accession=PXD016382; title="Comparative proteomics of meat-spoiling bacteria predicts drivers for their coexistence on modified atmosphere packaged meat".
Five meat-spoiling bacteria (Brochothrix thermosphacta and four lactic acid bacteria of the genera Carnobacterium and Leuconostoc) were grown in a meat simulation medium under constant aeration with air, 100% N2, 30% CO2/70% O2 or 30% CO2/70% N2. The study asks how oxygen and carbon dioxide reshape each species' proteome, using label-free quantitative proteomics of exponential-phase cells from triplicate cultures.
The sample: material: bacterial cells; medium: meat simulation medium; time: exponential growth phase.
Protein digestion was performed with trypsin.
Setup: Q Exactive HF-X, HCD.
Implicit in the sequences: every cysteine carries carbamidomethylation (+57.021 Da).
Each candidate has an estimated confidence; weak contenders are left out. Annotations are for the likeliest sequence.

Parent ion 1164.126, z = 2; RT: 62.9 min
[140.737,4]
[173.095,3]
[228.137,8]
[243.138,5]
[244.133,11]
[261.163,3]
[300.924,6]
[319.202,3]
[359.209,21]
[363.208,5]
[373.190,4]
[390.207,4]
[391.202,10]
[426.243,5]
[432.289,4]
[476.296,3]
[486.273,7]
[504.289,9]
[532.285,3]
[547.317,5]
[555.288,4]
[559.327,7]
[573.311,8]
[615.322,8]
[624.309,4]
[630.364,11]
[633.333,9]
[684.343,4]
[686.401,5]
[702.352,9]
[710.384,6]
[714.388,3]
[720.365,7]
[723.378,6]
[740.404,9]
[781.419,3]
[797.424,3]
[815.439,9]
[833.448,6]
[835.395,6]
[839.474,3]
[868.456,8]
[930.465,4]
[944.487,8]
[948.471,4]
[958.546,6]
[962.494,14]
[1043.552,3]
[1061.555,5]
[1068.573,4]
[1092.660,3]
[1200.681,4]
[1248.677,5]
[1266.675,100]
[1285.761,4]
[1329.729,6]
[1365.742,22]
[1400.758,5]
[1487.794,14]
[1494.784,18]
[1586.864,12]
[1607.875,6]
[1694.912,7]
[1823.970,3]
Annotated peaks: y_3 319.202 | y_4 432.289 | y_5 547.317 | y_6 710.384 | y_7 781.419 | y_8 868.456 | y_10 1068.573 | y_12 1266.675 | y_13 1365.742 | y_14 1494.784 | y_15 1607.875 | y_16 1694.912 | y_17 1823.970 | b_2 173.095 | b_3 244.133 | b_4 391.202 | b_5 504.289 | b_6 633.333 | b_7 720.365 | b_8 833.448 | b_9 962.494 | b_10 1061.555 | y_12-H2O 1248.677 | b_4-H2O 373.190 | b_5-H2O 486.273 | b_6-H2O 615.322 | b_7-H2O 702.352 | b_8-H2O 815.439 | b_9-H2O 944.487 | b_10-H2O 1043.552 | a_4 363.208 | a_5 476.296 | LE internal 243.138 | FL internal 261.163 | FLE internal 390.207
Top hit: TAAFLESLEVPTSLSAYDLTAK
Estimated probability: 99%
Calculated mass: 2326.1944 Da
Neutral mass: 2326.237 Da
Residues whose order the peaks leave open: T1-A2, P11-T12, S13-L14, T20-K22